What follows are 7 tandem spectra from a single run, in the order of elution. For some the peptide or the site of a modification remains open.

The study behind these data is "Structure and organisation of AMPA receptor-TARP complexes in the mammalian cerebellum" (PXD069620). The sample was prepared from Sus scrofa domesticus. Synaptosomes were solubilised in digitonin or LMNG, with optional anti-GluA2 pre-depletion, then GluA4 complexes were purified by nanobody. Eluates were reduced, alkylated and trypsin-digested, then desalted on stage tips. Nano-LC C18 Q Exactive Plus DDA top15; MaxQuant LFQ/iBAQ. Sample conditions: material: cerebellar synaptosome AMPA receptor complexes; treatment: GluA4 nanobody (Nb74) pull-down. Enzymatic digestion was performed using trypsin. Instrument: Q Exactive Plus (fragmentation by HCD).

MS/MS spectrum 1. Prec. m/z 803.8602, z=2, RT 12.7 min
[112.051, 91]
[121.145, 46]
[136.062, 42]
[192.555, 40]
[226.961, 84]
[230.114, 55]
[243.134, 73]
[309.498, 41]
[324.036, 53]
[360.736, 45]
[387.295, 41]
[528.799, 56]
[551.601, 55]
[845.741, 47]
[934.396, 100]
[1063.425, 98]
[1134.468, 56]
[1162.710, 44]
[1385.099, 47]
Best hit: LETQAEEGGGGGSSGGGR via the M+1 peak, probability 0.60
Identified fragments:
[112.051, 91] <?>
[121.145, 46] <?>
[136.062, 42] <?>
[192.555, 40] <?>
[226.961, 84] <?>
[230.114, 55] <?>
[243.134, 73] <b2>
[309.498, 41] <?>
[324.036, 53] <?>
[360.736, 45] <?>
[387.295, 41] <?>
[528.799, 56] <?>
[551.601, 55] <?>
[845.741, 47] <?>
[934.396, 100] <y12>
[1063.425, 98] <y13>
[1134.468, 56] <y14>
[1162.710, 44] <?>
[1385.099, 47] <?>

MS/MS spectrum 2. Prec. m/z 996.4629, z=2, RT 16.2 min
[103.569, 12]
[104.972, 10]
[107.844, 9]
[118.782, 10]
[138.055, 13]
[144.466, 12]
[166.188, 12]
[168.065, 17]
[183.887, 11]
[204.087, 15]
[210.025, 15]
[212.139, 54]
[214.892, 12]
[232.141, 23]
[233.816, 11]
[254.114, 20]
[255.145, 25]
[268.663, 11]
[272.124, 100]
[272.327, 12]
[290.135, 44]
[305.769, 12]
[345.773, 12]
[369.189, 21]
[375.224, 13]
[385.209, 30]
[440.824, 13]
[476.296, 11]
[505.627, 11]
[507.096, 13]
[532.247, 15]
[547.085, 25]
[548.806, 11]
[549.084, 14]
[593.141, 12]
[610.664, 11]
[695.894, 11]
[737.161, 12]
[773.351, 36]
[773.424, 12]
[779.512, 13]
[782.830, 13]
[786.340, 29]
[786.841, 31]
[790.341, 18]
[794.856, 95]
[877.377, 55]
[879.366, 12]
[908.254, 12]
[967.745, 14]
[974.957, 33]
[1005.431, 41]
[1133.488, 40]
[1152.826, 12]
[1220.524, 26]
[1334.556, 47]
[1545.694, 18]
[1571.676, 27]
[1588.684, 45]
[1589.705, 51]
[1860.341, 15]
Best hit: TSTLPRN[+0.9840]SGAGASGGGSGENGR via the M+1 peak, probability 0.90
Chemical formula: C76H127N29O34; Monoisotopic mass: 1989.9100 Da
Identified fragments:
[103.569, 12] <?>
[104.972, 10] <?>
[107.844, 9] <?>
[118.782, 10] <?>
[138.055, 13] <?>
[144.466, 12] <?>
[166.188, 12] <?>
[168.065, 17] <?>
[183.887, 11] <?>
[204.087, 15] <?>
[210.025, 15] <?>
[212.139, 54] <?>
[214.892, 12] <?>
[232.141, 23] <y2>
[233.816, 11] <?>
[254.114, 20] <?>
[255.145, 25] <?>
[268.663, 11] <?>
[272.124, 100] <b3-H2O>
[272.327, 12] <?>
[290.135, 44] <b3>
[305.769, 12] <?>
[345.773, 12] <?>
[369.189, 21] <internal PRN[+0.9840]>
[375.224, 13] <?>
[385.209, 30] <b4-H2O>
[440.824, 13] <?>
[476.296, 11] <?>
[505.627, 11] <?>
[507.096, 13] <?>
[532.247, 15] <y5>
[547.085, 25] <?>
[548.806, 11] <?>
[549.084, 14] <?>
[593.141, 12] <?>
[610.664, 11] <?>
[695.894, 11] <?>
[737.161, 12] <?>
[773.351, 36] <?>
[773.424, 12] <?>
[779.512, 13] <?>
[782.830, 13] <?>
[786.340, 29] <y18-NH3^2>
[786.841, 31] <y18-NH3^2 M+1>
[790.341, 18] <y9>
[794.856, 95] <y18^2>
[877.377, 55] <y10>
[879.366, 12] <?>
[908.254, 12] <?>
[967.745, 14] <?>
[974.957, 33] <?>
[1005.431, 41] <y12>
[1133.488, 40] <y14>
[1152.826, 12] <?>
[1220.524, 26] <y15>
[1334.556, 47] <?>
[1545.694, 18] <?>
[1571.676, 27] <y18-NH3>
[1588.684, 45] <y18>
[1589.705, 51] <?>
[1860.341, 15] <?>

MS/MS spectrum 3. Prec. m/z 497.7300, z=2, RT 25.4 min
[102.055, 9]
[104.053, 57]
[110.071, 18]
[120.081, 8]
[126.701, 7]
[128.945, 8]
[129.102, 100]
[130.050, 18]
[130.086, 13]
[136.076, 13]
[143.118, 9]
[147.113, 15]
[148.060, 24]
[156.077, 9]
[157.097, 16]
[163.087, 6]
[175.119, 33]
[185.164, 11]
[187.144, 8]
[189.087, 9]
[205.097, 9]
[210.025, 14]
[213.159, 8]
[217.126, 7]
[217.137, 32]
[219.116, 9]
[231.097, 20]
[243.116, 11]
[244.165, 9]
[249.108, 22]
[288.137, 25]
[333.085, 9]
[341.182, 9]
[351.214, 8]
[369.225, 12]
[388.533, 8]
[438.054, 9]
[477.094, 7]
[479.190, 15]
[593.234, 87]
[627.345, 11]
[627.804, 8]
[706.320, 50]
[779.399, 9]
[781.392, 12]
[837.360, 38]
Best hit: GVMLGGC[+57.0215]GDK via the M+1 peak, probability 0.99
Chemical formula: C39H68N12O14S2; Monoisotopic mass: 992.4419 Da
Identified fragments:
[102.055, 9] <?>
[104.053, 57] <immonium M>
[110.071, 18] <?>
[120.081, 8] <?>
[126.701, 7] <?>
[128.945, 8] <?>
[129.102, 100] <a2>
[130.050, 18] <?>
[130.086, 13] <y1-NH3>
[136.076, 13] <?>
[143.118, 9] <?>
[147.113, 15] <y1>
[148.060, 24] <?>
[156.077, 9] <?>
[157.097, 16] <b2>
[163.087, 6] <?>
[175.119, 33] <?>
[185.164, 11] <?>
[187.144, 8] <?>
[189.087, 9] <?>
[205.097, 9] <?>
[210.025, 14] <?>
[213.159, 8] <?>
[217.126, 7] <?>
[217.137, 32] <?>
[219.116, 9] <?>
[231.097, 20] <?>
[243.116, 11] <?>
[244.165, 9] <?>
[249.108, 22] <?>
[288.137, 25] <b3>
[333.085, 9] <internal C[+57.0215]GD>
[341.182, 9] <?>
[351.214, 8] <?>
[369.225, 12] <?>
[388.533, 8] <?>
[438.054, 9] <?>
[477.094, 7] <?>
[479.190, 15] <y4>
[593.234, 87] <y6>
[627.345, 11] <?>
[627.804, 8] <?>
[706.320, 50] <y7>
[779.399, 9] <?>
[781.392, 12] <?>
[837.360, 38] <y8>

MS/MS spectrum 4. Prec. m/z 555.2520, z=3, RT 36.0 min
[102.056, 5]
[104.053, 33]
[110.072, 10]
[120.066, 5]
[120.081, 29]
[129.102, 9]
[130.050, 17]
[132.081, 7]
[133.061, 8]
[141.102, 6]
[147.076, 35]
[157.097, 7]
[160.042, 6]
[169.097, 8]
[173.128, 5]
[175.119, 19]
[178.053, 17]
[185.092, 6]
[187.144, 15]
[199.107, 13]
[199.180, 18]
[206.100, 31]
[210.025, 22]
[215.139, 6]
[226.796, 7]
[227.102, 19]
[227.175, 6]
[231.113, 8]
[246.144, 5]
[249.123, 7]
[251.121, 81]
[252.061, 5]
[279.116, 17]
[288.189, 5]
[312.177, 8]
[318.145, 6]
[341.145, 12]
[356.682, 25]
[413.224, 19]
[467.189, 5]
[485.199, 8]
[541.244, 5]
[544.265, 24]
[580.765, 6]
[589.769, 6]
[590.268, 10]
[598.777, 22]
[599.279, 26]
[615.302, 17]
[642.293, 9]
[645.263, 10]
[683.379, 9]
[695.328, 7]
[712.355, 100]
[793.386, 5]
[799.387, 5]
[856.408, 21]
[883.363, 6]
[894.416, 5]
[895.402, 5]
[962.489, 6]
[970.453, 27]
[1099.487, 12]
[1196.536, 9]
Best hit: MFTSPENGSPAMTHR via the M+1 peak, probability 0.99
Chemical formula: C69H107N21O23S2; Monoisotopic mass: 1661.7290 Da
Identified fragments:
[102.056, 5] <immonium E>
[104.053, 33] <immonium M>
[110.072, 10] <immonium H>
[120.066, 5] <?>
[120.081, 29] <immonium F>
[129.102, 9] <?>
[130.050, 17] <?>
[132.081, 7] <?>
[133.061, 8] <?>
[141.102, 6] <internal PA-CO>
[147.076, 35] <?>
[157.097, 7] <internal SP-CO>
[160.042, 6] <?>
[169.097, 8] <internal PA>
[173.128, 5] <?>
[175.119, 19] <y1>
[178.053, 17] <?>
[185.092, 6] <internal SP>
[187.144, 15] <?>
[199.107, 13] <internal PE-CO>
[199.180, 18] <?>
[206.100, 31] <?>
[210.025, 22] <?>
[215.139, 6] <?>
[226.796, 7] <?>
[227.102, 19] <internal PE>
[227.175, 6] <?>
[231.113, 8] <internal FT-H2O>
[246.144, 5] <?>
[249.123, 7] <internal FT>
[251.121, 81] <a2>
[252.061, 5] <?>
[279.116, 17] <b2>
[288.189, 5] <?>
[312.177, 8] <y2>
[318.145, 6] <?>
[341.145, 12] <internal PEN>
[356.682, 25] <y6^2>
[413.224, 19] <y3>
[467.189, 5] <?>
[485.199, 8] <internal PENGS>
[541.244, 5] <y10-H2O^2>
[544.265, 24] <y4>
[580.765, 6] <?>
[589.769, 6] <y11-H2O^2>
[590.268, 10] <y11-NH3^2>
[598.777, 22] <y11^2>
[599.279, 26] <y11^2 M+1>
[615.302, 17] <y5>
[642.293, 9] <y12^2>
[645.263, 10] <?>
[683.379, 9] <?>
[695.328, 7] <y6-NH3>
[712.355, 100] <y6>
[793.386, 5] <?>
[799.387, 5] <y7>
[856.408, 21] <y8>
[883.363, 6] <?>
[894.416, 5] <?>
[895.402, 5] <?>
[962.489, 6] <?>
[970.453, 27] <y9>
[1099.487, 12] <y10>
[1196.536, 9] <y11>

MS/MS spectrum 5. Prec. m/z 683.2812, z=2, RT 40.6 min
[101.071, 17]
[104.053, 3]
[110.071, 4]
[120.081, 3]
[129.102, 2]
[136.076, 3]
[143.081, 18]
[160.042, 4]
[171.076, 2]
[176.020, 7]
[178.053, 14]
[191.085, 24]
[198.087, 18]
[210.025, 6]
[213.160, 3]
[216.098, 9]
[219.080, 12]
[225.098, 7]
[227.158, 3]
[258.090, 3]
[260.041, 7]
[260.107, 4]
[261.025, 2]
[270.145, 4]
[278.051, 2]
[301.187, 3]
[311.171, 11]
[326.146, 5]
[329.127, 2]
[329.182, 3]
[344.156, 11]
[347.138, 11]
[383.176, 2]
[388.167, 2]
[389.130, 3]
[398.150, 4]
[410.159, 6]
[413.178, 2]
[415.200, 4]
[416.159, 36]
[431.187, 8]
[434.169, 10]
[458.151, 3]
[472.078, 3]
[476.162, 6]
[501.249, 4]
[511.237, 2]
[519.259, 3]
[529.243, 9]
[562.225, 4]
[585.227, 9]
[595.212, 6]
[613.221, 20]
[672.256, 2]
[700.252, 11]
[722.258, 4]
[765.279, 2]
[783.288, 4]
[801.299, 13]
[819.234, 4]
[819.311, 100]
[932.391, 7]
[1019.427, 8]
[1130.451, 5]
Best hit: SMQSIPC[+57.0215]MSHST, probability 0.99
Chemical formula: C53H88N16O20S3; Monoisotopic mass: 1364.5523 Da; Error: -3.3 ppm; Specificity: one end was not made by the enzyme
Identified fragments:
[101.071, 17] <immonium Q>
[104.053, 3] <immonium M>
[110.071, 4] <immonium H>
[120.081, 3] <?>
[129.102, 2] <?>
[136.076, 3] <?>
[143.081, 18] <?>
[160.042, 4] <?>
[171.076, 2] <?>
[176.020, 7] <?>
[178.053, 14] <?>
[191.085, 24] <a2>
[198.087, 18] <internal QS-H2O>
[210.025, 6] <?>
[213.160, 3] <?>
[216.098, 9] <internal QS>
[219.080, 12] <b2>
[225.098, 7] <internal SH>
[227.158, 3] <?>
[258.090, 3] <internal PC[+57.0215]>
[260.041, 7] <?>
[260.107, 4] <internal MQ>
[261.025, 2] <?>
[270.145, 4] <?>
[278.051, 2] <?>
[301.187, 3] <?>
[311.171, 11] <internal QSI-H2O>
[326.146, 5] <y3-H2O>
[329.127, 2] <b3-H2O>
[329.182, 3] <internal QSI>
[344.156, 11] <y3>
[347.138, 11] <b3>
[383.176, 2] <?>
[388.167, 2] <?>
[389.130, 3] <internal PC[+57.0215]M>
[398.150, 4] <?>
[410.159, 6] <y7^2>
[413.178, 2] <y4-H2O>
[415.200, 4] <?>
[416.159, 36] <b4-H2O>
[431.187, 8] <y4>
[434.169, 10] <b4>
[458.151, 3] <?>
[472.078, 3] <?>
[476.162, 6] <internal PC[+57.0215]MS>
[501.249, 4] <?>
[511.237, 2] <?>
[519.259, 3] <?>
[529.243, 9] <b5-H2O>
[562.225, 4] <y5>
[585.227, 9] <?>
[595.212, 6] <?>
[613.221, 20] <internal PC[+57.0215]MSH>
[672.256, 2] <?>
[700.252, 11] <internal PC[+57.0215]MSHS>
[722.258, 4] <y6>
[765.279, 2] <?>
[783.288, 4] <?>
[801.299, 13] <y7-H2O>
[819.234, 4] <?>
[819.311, 100] <y7>
[932.391, 7] <y8>
[1019.427, 8] <y9>
[1130.451, 5] <y10-NH3>

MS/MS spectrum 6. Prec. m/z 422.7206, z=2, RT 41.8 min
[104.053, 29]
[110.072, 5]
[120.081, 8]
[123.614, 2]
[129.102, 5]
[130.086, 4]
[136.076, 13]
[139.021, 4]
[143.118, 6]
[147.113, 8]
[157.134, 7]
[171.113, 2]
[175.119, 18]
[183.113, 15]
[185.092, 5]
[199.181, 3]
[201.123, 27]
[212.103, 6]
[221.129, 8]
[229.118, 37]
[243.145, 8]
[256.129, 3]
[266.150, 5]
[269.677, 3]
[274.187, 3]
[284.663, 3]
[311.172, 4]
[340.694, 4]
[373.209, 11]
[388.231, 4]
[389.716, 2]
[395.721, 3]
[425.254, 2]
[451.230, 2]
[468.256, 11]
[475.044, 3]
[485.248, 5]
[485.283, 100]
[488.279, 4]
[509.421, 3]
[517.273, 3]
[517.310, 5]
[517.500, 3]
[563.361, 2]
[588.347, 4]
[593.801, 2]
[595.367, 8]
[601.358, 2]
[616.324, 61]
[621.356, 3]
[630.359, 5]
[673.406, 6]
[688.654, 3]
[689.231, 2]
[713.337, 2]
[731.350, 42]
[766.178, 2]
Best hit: LDMPNVR, probability 0.99
Chemical formula: C35H61N11O11S; Monoisotopic mass: 843.4273 Da; Error: -0.7 ppm; Specificity: one end was not made by the enzyme
Identified fragments:
[104.053, 29] <immonium M>
[110.072, 5] <?>
[120.081, 8] <?>
[123.614, 2] <?>
[129.102, 5] <?>
[130.086, 4] <?>
[136.076, 13] <?>
[139.021, 4] <?>
[143.118, 6] <?>
[147.113, 8] <?>
[157.134, 7] <?>
[171.113, 2] <?>
[175.119, 18] <y1>
[183.113, 15] <?>
[185.092, 5] <?>
[199.181, 3] <?>
[201.123, 27] <a2>
[212.103, 6] <internal PN>
[221.129, 8] <?>
[229.118, 37] <b2>
[243.145, 8] <y4^2>
[256.129, 3] <?>
[266.150, 5] <?>
[269.677, 3] <?>
[274.187, 3] <y2>
[284.663, 3] <?>
[311.172, 4] <internal PNV>
[340.694, 4] <?>
[373.209, 11] <?>
[388.231, 4] <y3>
[389.716, 2] <?>
[395.721, 3] <?>
[425.254, 2] <?>
[451.230, 2] <?>
[468.256, 11] <y4-NH3>
[475.044, 3] <?>
[485.248, 5] <?>
[485.283, 100] <y4>
[488.279, 4] <?>
[509.421, 3] <?>
[517.273, 3] <?>
[517.310, 5] <?>
[517.500, 3] <?>
[563.361, 2] <?>
[588.347, 4] <?>
[593.801, 2] <?>
[595.367, 8] <?>
[601.358, 2] <?>
[616.324, 61] <y5>
[621.356, 3] <?>
[630.359, 5] <?>
[673.406, 6] <?>
[688.654, 3] <?>
[689.231, 2] <?>
[713.337, 2] <y6-H2O>
[731.350, 42] <y6>
[766.178, 2] <?>

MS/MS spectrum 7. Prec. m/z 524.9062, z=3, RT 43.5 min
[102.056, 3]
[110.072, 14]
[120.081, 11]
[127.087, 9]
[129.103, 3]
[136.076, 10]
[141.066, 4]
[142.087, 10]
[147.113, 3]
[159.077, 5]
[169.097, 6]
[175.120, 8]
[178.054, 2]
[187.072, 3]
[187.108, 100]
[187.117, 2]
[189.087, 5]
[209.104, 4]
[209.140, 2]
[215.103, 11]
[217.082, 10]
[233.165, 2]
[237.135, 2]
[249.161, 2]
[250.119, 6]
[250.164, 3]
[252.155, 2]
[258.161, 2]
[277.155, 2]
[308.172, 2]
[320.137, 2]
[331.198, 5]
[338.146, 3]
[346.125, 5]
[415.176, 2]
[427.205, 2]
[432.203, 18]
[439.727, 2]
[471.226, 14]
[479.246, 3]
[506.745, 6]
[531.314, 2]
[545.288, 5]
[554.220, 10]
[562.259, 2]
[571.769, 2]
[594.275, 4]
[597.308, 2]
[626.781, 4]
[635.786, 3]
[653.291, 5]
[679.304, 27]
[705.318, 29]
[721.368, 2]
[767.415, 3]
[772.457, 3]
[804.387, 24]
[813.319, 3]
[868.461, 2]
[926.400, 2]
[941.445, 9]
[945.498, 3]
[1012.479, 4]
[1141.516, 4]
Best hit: DVSEEAHVC[+57.0215]LPC[+57.0215]R via the M+1 peak, probability 0.99
Chemical formula: C63H102N20O23S2; Monoisotopic mass: 1570.6868 Da
Identified fragments:
[102.056, 3] <immonium E>
[110.072, 14] <immonium H>
[120.081, 11] <?>
[127.087, 9] <?>
[129.103, 3] <?>
[136.076, 10] <?>
[141.066, 4] <?>
[142.087, 10] <?>
[147.113, 3] <?>
[159.077, 5] <?>
[169.097, 6] <?>
[175.120, 8] <y1>
[178.054, 2] <?>
[187.072, 3] <?>
[187.108, 100] <a2>
[187.117, 2] <?>
[189.087, 5] <internal SE-CO>
[209.104, 4] <internal AH>
[209.140, 2] <internal HV-CO>
[215.103, 11] <b2>
[217.082, 10] <internal SE>
[233.165, 2] <?>
[237.135, 2] <internal HV>
[249.161, 2] <?>
[250.119, 6] <?>
[250.164, 3] <?>
[252.155, 2] <?>
[258.161, 2] <?>
[277.155, 2] <?>
[308.172, 2] <internal AHV>
[320.137, 2] <internal EAH-H2O>
[331.198, 5] <?>
[338.146, 3] <internal EAH>
[346.125, 5] <internal SEE>
[415.176, 2] <y3-NH3>
[427.205, 2] <?>
[432.203, 18] <y3>
[439.727, 2] <?>
[471.226, 14] <y7^2>
[479.246, 3] <?>
[506.745, 6] <y8^2>
[531.314, 2] <?>
[545.288, 5] <y4>
[554.220, 10] <?>
[562.259, 2] <y9-H2O^2>
[571.769, 2] <?>
[594.275, 4] <?>
[597.308, 2] <?>
[626.781, 4] <y10-H2O^2>
[635.786, 3] <y10^2>
[653.291, 5] <?>
[679.304, 27] <y11^2>
[705.318, 29] <y5>
[721.368, 2] <?>
[767.415, 3] <?>
[772.457, 3] <?>
[804.387, 24] <y6>
[813.319, 3] <?>
[868.461, 2] <?>
[926.400, 2] <?>
[941.445, 9] <y7>
[945.498, 3] <?>
[1012.479, 4] <y8>
[1141.516, 4] <y9>